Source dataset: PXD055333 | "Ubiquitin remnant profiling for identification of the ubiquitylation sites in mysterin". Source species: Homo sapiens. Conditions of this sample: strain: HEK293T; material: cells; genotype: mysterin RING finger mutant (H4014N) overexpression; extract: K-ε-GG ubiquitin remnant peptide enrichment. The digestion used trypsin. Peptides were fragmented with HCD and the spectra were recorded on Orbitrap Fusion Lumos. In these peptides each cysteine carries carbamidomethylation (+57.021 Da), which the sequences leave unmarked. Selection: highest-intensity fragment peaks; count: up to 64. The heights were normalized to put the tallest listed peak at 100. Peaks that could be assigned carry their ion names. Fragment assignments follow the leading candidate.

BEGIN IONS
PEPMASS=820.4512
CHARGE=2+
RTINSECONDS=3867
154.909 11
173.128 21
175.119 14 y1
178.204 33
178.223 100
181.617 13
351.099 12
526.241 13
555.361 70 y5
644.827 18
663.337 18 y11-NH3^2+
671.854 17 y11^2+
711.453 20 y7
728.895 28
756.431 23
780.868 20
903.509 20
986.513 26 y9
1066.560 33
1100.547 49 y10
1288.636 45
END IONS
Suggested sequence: IAIK[+114.0429]NCDGVPALVR (confidence 0.90)
Formula: C70H122N22O21S | Precursor mass error: +0.2 ppm | Explained intensity: 35% | Bonds covered: 6 of 13 | From protein: Catenin delta-1 (CTNND1, O60716) | Protein positions: 445-458